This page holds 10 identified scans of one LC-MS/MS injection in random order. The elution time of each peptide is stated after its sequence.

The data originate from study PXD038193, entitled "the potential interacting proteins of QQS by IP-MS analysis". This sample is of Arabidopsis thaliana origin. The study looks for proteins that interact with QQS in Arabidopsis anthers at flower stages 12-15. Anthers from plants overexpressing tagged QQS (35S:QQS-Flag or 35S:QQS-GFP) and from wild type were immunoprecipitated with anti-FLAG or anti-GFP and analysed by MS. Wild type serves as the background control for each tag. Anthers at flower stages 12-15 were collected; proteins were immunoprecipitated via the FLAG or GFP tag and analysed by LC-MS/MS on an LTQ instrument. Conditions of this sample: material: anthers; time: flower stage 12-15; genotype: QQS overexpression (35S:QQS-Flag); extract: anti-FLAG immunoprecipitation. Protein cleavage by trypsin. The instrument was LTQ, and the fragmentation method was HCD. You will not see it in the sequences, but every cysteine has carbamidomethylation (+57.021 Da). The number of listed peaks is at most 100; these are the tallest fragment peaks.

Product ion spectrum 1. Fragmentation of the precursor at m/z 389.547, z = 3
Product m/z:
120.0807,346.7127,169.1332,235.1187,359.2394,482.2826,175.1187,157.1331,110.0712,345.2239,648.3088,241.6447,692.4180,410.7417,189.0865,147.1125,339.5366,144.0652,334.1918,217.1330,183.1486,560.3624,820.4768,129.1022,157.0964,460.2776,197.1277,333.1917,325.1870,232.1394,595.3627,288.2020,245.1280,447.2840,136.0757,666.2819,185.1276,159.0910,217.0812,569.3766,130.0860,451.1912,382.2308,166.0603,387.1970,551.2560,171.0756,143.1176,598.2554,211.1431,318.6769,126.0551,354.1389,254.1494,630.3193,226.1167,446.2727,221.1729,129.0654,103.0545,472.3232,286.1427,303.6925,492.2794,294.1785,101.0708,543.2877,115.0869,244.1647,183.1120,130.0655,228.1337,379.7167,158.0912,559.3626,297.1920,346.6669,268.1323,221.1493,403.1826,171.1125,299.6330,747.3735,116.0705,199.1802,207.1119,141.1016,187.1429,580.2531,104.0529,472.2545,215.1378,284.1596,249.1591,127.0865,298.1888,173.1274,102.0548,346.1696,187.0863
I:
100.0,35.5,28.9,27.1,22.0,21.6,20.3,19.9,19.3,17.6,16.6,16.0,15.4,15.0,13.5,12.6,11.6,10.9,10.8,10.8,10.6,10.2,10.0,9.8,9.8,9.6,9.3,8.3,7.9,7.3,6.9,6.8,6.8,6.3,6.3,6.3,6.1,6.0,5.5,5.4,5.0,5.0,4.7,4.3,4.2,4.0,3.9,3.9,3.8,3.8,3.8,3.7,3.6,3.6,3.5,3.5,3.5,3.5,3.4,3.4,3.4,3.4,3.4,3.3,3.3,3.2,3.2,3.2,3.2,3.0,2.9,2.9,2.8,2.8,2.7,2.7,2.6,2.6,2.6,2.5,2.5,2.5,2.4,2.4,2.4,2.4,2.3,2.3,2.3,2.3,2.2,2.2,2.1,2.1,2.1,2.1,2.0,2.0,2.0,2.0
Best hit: FPHTDPLALR - almost certain, 98%
Peak annotations: H immonium = 110.07 | F immonium = 120.08 | y1-NH3 = 158.09 | y1 = 175.12 | a2 = 217.13 | b2 = 245.13 | y2 = 288.20 | b5^2+ = 299.63 | y6-NH3^2+ = 334.19 | int HTD = 354.14 | y3 = 359.24 | int PHTD = 451.19 | y4 = 472.32 | y5 = 569.38 | b5-H2O = 580.25 | b5 = 598.26
Likely co-fragmented peptide: FPVGAPIHGIR, charge 3, m/z 388.56; its peaks: y3 = 345.22 | b5 = 472.25 | y4 = 482.28 | y5 = 595.36 | y6 = 692.42 | y8 = 820.48
Retention time: 29.9 min

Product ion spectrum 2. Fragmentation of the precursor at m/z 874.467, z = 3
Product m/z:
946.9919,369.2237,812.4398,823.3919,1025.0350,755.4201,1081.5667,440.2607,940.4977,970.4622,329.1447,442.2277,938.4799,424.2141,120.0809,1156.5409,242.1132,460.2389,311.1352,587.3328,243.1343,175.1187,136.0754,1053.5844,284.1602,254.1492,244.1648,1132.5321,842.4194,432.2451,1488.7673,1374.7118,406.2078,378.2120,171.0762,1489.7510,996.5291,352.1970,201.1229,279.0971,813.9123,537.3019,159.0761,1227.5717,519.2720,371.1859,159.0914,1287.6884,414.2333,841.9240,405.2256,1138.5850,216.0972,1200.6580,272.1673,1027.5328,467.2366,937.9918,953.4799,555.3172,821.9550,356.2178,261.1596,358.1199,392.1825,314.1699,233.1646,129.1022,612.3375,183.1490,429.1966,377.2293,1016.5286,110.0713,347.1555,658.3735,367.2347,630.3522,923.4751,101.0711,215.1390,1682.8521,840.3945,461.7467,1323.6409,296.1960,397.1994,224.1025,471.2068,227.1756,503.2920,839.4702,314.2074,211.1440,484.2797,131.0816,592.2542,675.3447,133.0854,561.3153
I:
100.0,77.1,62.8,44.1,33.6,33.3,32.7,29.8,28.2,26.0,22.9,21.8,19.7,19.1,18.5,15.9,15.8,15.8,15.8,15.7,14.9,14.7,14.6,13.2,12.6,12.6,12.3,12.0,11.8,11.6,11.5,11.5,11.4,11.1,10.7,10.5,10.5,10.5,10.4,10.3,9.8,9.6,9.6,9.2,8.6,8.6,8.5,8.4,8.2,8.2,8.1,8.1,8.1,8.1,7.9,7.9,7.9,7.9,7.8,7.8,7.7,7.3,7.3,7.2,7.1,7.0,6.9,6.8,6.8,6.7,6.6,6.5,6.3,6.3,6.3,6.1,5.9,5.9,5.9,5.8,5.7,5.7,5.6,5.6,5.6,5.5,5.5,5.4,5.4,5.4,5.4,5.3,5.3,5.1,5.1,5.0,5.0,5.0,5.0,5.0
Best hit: ASTSLLGVPLGHNSSFLQGPAFAPPR - almost certain, 99%
Peak annotations: Q immonium = 101.07 | H immonium = 110.07 | F immonium = 120.08 | a2 = 131.08 | b2 = 159.08 | y1 = 175.12 | int PL-CO = 183.15 | int SL = 201.12 | int PL = 211.14 | int LL = 227.18 | int FL-CO = 233.16 | b3-H2O = 242.11 | int GVP = 254.15 | int FL = 261.16 | y2 = 272.17 | int SLL-H2O = 296.20 | int SLL = 314.21 | b4-H2O = 329.14 | b4 = 347.16 | y3-NH3 = 352.20 | int LGVP = 367.23 | y3 = 369.22 | y7^2+ = 378.21 | int PLGH = 405.23 | a5 = 432.25 | y4 = 440.26 | b5-H2O = 442.23 | b5 = 460.24 | b6-H2O = 555.32 | y5 = 587.33 | b7-H2O = 612.34 | b7 = 630.35 | y6 = 658.37 | y7 = 755.42 | y8 = 812.44 | y16^2+ = 841.92 | y16^2+ 13C = 842.42 | y9-NH3 = 923.48 | y18-H2O^2+ = 937.99 | y18-NH3^2+ = 938.48 | y9 = 940.50 | y18^2+ = 946.99 | y19^2+ = 996.53 | y20-NH3^2+ = 1016.53 | y20^2+ = 1025.04 | y10 = 1053.58 | y21^2+ = 1081.57 | y11 = 1200.66 | y12 = 1287.69 | y13 = 1374.71 | y14 = 1488.77 | y16 = 1682.85
Retention time: 52.2 min

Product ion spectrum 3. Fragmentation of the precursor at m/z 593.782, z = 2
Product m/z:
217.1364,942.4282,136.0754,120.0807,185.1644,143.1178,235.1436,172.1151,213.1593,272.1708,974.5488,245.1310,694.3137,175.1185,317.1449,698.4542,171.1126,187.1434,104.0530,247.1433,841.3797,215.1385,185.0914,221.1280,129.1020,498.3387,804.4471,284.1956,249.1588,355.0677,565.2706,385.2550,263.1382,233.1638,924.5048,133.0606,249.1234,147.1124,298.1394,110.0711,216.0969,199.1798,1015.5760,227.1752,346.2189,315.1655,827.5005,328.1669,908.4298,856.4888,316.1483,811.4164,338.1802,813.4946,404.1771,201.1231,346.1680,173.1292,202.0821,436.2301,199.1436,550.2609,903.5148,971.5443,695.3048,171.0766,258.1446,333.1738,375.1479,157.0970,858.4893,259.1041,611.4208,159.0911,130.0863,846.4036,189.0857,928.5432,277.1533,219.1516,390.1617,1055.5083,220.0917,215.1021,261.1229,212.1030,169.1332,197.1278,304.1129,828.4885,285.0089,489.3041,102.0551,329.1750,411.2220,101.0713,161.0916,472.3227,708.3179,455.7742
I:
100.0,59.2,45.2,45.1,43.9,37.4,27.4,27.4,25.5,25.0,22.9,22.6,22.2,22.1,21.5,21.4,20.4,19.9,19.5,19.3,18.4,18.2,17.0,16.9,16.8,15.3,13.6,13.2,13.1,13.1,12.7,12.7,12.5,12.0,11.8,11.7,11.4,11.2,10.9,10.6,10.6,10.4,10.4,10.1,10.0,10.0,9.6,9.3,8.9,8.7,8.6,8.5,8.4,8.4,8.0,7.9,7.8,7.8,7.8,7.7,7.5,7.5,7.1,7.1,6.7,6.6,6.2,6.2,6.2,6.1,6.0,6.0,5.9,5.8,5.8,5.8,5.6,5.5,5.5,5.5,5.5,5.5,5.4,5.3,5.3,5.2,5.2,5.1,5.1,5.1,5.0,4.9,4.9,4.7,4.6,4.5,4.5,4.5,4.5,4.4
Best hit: MITFEEFNR - almost certain, 99%
Peak annotations: E immonium = 102.06 | M immonium = 104.05 | F immonium = 120.08 | y1 = 175.12 | a2 = 217.14 | b2 = 245.13 | b3-H2O = 328.17 | y3 = 436.23 | y4 = 565.27 | y5 = 694.31 | y6 = 841.38 | y7 = 942.43 | y8 = 1055.51
Likely co-fragmented peptide: IVAVSDITGAIK, charge 2, m/z 593.86; its peaks: y1 = 147.11 | b2 = 213.16 | b3 = 284.20 | y5 = 489.30 | y8 = 804.45 | y9 = 903.51 | y10 = 974.55
Retention time: 39.5 min

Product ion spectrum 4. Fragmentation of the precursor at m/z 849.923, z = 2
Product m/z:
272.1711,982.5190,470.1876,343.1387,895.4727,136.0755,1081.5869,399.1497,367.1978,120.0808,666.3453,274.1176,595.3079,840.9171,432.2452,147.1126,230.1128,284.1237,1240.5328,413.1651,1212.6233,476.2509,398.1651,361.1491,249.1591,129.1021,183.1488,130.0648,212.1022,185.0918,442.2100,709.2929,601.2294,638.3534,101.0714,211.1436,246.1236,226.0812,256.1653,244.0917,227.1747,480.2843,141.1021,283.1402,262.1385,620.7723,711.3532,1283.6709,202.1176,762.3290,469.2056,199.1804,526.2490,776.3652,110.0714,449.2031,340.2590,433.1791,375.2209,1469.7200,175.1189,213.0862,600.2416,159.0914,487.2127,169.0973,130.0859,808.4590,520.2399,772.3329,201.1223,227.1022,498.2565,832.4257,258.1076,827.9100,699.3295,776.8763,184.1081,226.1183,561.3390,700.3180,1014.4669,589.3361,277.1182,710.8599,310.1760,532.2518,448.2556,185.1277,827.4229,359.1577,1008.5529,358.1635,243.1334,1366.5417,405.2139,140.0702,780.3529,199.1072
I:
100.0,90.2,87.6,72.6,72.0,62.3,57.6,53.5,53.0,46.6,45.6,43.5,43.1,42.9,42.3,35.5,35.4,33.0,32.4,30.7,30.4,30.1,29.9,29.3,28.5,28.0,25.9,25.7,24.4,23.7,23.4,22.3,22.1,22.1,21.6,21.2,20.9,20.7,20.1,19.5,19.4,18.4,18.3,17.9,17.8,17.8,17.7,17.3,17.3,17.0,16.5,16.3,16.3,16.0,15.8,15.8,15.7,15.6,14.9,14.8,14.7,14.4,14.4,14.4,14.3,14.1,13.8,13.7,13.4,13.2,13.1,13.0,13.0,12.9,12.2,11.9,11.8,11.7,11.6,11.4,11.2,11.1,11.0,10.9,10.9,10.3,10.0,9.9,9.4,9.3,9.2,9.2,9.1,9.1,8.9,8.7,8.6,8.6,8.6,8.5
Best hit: QTADAMVSSGLSAIGYK - almost certain, 99%
Peak annotations: a1 = 101.07 | y1-H2O = 129.10 | y1-NH3 = 130.09 | Y immonium = 136.08 | y1 = 147.11 | int AI = 185.13 | int LS = 201.12 | a2 = 202.12 | b2-H2O = 212.10 | b2-NH3 = 213.09 | b2 = 230.11 | int ADA = 258.11 | b3-H2O = 283.14 | b3-NH3 = 284.12 | y2 = 310.18 | int TADA = 359.16 | y3 = 367.20 | b4-H2O = 398.17 | b4-NH3 = 399.15 | int AIGY = 405.21 | y9^2+ = 448.26 | b5-H2O = 469.21 | b5-NH3 = 470.19 | y4 = 480.28 | b5 = 487.21 | b6-H2O = 600.24 | b6-NH3 = 601.23 | y6 = 638.35 | y16-H2O^2+ = 776.88 | y8 = 808.46 | precursor-H2O^2+ = 840.92 | y9 = 895.47 | y10 = 982.52 | y11 = 1081.59 | y12 = 1212.62 | y13 = 1283.67 | y15 = 1469.72
Retention time: 45.8 min

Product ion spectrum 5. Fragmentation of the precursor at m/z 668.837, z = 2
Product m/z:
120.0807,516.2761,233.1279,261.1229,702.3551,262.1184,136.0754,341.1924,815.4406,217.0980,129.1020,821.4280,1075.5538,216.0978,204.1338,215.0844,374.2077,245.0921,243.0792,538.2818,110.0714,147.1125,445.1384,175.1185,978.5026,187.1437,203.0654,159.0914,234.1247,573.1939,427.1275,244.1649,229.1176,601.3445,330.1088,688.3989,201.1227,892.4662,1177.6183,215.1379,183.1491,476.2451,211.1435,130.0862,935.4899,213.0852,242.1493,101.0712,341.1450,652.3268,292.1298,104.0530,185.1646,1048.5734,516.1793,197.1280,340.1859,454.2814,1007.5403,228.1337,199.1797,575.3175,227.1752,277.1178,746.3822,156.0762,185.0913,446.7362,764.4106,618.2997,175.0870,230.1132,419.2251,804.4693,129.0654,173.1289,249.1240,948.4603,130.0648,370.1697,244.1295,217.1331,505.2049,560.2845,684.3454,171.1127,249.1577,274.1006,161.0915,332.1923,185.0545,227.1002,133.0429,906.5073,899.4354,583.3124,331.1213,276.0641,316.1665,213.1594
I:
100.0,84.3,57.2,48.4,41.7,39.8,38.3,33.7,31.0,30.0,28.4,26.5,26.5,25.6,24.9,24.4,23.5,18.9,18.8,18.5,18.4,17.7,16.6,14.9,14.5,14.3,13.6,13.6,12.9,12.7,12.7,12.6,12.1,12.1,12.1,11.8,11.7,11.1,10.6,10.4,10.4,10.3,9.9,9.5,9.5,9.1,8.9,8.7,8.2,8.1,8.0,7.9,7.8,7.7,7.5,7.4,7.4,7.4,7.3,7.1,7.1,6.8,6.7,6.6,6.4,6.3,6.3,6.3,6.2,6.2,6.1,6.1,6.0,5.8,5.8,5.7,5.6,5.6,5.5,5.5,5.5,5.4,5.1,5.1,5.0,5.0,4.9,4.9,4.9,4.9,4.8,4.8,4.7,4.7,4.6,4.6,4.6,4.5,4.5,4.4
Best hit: FNPYLWPSGQK - almost certain, 99%
Peak annotations: Q immonium = 101.07 | F immonium = 120.08 | y1-H2O = 129.10 | y1-NH3 = 130.09 | Y immonium = 136.08 | y1 = 147.11 | W immonium = 159.09 | a2 = 234.12 | b2-NH3 = 245.09 | b2 = 262.12 | y3 = 332.19 | int PSGQ = 370.17 | int PYL = 374.21 | y4 = 419.23 | b4-NH3 = 505.20 | y5 = 516.28 | y9^2+ = 538.28 | int PYLW = 560.28 | y6-H2O = 684.35 | y6 = 702.36 | y7 = 815.44 | y8 = 978.50 | y9 = 1075.55
Retention time: 40.2 min

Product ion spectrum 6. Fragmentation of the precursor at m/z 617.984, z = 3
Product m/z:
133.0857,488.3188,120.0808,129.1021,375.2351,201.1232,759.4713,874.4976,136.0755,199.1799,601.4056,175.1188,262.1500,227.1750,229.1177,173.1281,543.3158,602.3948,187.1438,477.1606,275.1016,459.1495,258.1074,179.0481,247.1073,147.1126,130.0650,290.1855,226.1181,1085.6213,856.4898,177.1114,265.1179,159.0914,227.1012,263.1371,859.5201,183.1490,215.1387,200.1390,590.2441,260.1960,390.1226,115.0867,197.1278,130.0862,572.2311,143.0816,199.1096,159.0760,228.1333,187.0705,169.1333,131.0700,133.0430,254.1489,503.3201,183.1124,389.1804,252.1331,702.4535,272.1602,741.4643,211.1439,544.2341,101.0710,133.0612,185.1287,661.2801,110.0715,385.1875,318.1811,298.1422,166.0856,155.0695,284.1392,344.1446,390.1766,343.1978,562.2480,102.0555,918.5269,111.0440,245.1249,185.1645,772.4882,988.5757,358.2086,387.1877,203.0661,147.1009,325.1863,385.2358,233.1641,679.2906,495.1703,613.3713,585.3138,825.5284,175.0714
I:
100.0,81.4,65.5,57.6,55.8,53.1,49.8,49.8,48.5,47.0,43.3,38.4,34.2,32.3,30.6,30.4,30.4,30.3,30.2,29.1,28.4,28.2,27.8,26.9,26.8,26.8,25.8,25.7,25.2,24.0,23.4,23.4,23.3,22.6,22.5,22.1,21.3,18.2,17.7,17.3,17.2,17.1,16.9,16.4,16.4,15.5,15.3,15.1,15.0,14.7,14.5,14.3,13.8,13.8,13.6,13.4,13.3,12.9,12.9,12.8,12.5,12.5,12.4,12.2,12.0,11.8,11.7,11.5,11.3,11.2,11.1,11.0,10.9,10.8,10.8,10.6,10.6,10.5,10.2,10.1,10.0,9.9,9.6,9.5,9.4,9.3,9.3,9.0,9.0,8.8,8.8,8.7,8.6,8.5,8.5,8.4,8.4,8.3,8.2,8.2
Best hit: EYDSIAADLDGTLLLSR - almost certain, 99%
Peak annotations: a1 = 102.06 | Y immonium = 136.08 | y1 = 175.12 | y2-NH3 = 245.12 | int SIA-H2O = 254.15 | int AAD = 258.11 | y2 = 262.15 | a2 = 265.12 | int SIA = 272.16 | b2-H2O = 275.10 | int SIAA = 343.20 | int DLD = 344.14 | y3-NH3 = 358.21 | y3 = 375.24 | int DSIA = 387.19 | b4-H2O = 477.16 | y4 = 488.32 | b4 = 495.17 | b5-H2O = 590.24 | y5 = 601.41 | b6-H2O = 661.28 | b6 = 679.29 | y6 = 702.45 | y7-H2O = 741.46 | y7 = 759.47 | y8-H2O = 856.49 | y8 = 874.50
Retention time: 52.4 min

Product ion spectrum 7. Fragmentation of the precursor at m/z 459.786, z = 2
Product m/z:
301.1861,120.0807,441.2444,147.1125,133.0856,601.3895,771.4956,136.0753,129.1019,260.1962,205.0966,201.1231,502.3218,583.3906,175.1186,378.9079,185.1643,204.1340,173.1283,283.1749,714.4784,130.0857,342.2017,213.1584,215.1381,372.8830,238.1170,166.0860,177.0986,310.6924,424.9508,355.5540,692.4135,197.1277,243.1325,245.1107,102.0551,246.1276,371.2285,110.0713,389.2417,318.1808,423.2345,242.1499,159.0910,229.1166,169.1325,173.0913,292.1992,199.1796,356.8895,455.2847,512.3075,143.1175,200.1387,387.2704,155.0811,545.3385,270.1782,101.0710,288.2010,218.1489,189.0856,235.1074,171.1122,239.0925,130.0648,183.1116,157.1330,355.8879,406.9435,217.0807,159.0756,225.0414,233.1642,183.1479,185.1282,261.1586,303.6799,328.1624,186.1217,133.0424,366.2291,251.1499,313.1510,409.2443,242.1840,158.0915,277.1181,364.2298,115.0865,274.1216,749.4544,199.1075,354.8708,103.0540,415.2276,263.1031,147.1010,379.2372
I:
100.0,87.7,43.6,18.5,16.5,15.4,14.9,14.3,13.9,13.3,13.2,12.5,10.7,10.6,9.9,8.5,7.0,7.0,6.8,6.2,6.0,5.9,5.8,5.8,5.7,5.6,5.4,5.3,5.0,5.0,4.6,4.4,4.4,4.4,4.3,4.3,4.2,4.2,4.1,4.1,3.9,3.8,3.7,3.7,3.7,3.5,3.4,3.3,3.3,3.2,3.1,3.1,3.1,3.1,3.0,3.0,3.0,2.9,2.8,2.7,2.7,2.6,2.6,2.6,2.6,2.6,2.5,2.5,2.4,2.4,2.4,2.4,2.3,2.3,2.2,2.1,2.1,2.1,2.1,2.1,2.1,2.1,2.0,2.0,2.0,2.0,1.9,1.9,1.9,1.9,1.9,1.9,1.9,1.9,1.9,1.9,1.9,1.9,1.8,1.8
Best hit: FGIVLELK - almost certain, 99%
Peak annotations: E immonium = 102.06 | F immonium = 120.08 | y1-H2O = 129.10 | y1-NH3 = 130.09 | y1 = 147.11 | b2 = 205.10 | y2-H2O = 242.18 | y2 = 260.20 | int GIV = 270.18 | b3 = 318.18 | int VLE = 342.20 | y3-H2O = 371.23 | y3 = 389.24 | int IVLE = 455.28 | y4 = 502.32 | y5 = 601.39 | y6 = 714.48 | y7 = 771.50
Retention time: 48.2 min

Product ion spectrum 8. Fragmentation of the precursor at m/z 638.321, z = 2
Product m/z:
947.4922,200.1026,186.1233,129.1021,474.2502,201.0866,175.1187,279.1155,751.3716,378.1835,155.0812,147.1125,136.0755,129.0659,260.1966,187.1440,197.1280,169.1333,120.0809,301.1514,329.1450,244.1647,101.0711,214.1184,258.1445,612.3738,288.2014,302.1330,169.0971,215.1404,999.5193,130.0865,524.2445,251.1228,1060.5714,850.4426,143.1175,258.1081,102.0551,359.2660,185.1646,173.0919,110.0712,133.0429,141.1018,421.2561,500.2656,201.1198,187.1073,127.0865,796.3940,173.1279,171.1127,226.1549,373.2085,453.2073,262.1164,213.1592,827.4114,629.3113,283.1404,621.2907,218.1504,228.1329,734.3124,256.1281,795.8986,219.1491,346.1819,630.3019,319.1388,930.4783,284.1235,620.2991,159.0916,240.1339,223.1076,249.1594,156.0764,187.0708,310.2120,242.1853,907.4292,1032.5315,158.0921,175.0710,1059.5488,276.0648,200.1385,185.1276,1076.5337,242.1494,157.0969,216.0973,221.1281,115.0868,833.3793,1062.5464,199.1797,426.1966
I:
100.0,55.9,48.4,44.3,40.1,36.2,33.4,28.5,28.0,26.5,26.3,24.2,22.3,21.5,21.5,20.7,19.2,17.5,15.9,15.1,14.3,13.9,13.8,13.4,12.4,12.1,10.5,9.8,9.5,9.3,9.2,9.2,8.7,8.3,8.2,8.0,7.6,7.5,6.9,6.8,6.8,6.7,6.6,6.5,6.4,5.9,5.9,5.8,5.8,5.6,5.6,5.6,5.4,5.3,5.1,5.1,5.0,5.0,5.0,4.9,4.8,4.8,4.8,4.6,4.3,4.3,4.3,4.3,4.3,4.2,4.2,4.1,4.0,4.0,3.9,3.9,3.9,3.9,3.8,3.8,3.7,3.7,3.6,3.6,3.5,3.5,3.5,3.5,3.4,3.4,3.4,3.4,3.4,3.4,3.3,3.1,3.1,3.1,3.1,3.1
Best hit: GAAEPVLNAYDR - almost certain, 99%
Peak annotations: a2 = 101.07 | E immonium = 102.06 | b2 = 129.07 | Y immonium = 136.08 | y1-NH3 = 158.09 | y1 = 175.12 | b3 = 200.10 | a4 = 301.15 | int PVL = 310.21 | b4 = 329.15 | b5 = 426.20 | y3 = 453.21 | y8^2+ = 474.25 | y4 = 524.24 | precursor-H2O^2+ = 629.31 | y6 = 751.37 | y7 = 850.44 | y8 = 947.49 | y9 = 1076.53
Retention time: 23.4 min

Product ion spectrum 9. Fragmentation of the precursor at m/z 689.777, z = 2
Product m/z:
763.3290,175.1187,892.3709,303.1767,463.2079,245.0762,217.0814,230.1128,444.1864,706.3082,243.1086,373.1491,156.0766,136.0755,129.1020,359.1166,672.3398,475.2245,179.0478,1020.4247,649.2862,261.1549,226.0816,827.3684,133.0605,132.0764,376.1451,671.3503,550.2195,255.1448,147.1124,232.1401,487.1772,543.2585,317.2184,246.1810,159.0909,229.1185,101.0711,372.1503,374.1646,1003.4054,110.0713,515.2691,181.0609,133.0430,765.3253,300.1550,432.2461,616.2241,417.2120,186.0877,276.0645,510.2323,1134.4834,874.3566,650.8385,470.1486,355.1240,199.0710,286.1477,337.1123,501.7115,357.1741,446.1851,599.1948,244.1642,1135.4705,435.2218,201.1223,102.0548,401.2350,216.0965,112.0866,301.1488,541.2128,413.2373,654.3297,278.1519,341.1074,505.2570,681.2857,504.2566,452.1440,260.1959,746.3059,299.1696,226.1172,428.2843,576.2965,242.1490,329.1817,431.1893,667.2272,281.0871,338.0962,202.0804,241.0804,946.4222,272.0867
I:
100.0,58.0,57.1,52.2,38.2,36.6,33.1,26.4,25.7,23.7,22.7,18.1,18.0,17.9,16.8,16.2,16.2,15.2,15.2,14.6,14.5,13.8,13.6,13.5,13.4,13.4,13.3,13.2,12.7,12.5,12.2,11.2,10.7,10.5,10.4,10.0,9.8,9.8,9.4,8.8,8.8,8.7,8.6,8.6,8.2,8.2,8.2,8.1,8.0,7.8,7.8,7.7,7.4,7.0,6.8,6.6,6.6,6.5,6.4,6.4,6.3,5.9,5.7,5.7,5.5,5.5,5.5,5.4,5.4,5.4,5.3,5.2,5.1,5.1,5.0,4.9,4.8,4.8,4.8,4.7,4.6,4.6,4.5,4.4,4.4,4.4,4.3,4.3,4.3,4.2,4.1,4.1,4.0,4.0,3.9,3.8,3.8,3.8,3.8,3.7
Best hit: DENQEGGWCQR - almost certain, 99%
Peak annotations: Q immonium = 101.07 | E immonium = 102.05 | R-NH3 immonium = 112.09 | C(cam) immonium = 133.04 | W immonium = 159.09 | y1 = 175.12 | a2 = 217.08 | int NQ = 243.11 | b2 = 245.08 | y2-NH3 = 286.15 | y2 = 303.18 | b3-H2O = 341.11 | b3 = 359.12 | int ENQ = 372.15 | y3-NH3 = 446.19 | y3 = 463.21 | b4-NH3 = 470.15 | b4 = 487.18 | y8-H2O^2+ = 501.71 | b5-NH3 = 599.19 | b5 = 616.22 | y4 = 649.29 | y5 = 706.31 | y6-NH3 = 746.31 | y6 = 763.33 | y7-H2O = 874.36 | y7 = 892.37 | y8-NH3 = 1003.41 | y8 = 1020.42
Retention time: 12.1 min

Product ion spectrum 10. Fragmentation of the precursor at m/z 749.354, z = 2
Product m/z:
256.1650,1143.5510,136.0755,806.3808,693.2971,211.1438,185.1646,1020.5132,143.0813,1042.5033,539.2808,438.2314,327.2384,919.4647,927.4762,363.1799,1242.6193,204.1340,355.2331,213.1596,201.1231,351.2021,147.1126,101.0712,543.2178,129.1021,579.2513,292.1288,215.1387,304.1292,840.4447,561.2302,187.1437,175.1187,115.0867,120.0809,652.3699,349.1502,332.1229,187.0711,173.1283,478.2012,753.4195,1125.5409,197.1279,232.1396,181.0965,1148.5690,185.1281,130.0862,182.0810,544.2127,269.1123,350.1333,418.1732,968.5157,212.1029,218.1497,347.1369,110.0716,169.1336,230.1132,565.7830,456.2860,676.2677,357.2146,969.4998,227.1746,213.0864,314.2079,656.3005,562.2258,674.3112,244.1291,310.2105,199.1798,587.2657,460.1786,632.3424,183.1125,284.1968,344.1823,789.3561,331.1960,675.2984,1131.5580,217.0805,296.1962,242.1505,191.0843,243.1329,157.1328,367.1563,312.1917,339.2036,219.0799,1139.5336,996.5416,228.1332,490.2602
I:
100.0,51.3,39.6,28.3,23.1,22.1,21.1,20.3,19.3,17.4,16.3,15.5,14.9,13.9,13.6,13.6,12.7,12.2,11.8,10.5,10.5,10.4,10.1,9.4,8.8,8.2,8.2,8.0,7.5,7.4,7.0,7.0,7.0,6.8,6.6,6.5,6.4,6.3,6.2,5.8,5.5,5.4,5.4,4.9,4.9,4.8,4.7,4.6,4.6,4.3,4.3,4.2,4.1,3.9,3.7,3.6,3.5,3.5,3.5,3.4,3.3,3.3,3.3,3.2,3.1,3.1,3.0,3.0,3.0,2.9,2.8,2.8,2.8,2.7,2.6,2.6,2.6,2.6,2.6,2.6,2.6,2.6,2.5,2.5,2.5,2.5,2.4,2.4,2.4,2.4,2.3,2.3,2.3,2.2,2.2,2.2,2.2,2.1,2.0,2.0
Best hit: EGYQTLLNTDMGR - almost certain, 99%
Peak annotations: Q immonium = 101.07 | Y immonium = 136.08 | y1 = 175.12 | b2 = 187.07 | y2 = 232.14 | b3-H2O = 332.12 | int GYQ = 349.15 | b3 = 350.13 | y3 = 363.18 | b4-H2O = 460.18 | b5-H2O = 561.23 | y5-NH3 = 562.23 | y10-H2O^2+ = 565.78 | b6-H2O = 674.31 | b6-NH3 = 675.30 | y6-NH3 = 676.27 | y6 = 693.30 | y7-NH3 = 789.36 | y7 = 806.38 | y10 = 1148.57
Likely co-fragmented peptide: AALVTDSSTLTSFGK, charge 2, m/z 749.40; its peaks: b2 = 143.08 | y1 = 147.11 | y2 = 204.13 | b3 = 256.17 | y3 = 351.20 | b4 = 355.23 | y4 = 438.23 | y5 = 539.28 | y6 = 652.37 | y8 = 840.44 | y9 = 927.48 | y10 = 1042.50 | y11 = 1143.55 | y12 = 1242.62
Retention time: 36.2 min